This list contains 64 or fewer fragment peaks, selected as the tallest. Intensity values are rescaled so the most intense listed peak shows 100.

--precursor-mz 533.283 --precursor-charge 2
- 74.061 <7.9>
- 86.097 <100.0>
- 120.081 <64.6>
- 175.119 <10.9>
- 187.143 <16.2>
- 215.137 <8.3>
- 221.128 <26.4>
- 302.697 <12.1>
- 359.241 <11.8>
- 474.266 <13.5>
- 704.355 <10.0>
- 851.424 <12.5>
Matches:
* LTFTEDIAR (99%)
PTMs: none
Calculated mass: 1064.5502 Da
Share of listed intensity explained: 87%
Cleavages seen: 5 of 8
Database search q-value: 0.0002
Assigned peaks: 74.061 -> Imm-T; 86.097 -> Imm-L/I; 120.081 -> Imm-F; 175.119 -> y1+; 187.143 -> a2+; 215.137 -> b2+; 359.241 -> y3+; 474.266 -> y4+; 704.355 -> y6+; 851.424 -> y7+

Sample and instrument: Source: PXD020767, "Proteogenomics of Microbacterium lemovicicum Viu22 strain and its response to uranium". organism=Microbacterium sp. LEw-1055. Experimental condition: strain: Viu22. Digestion protease: trypsin. Tandem mass spectra were obtained on Q Exactive HF.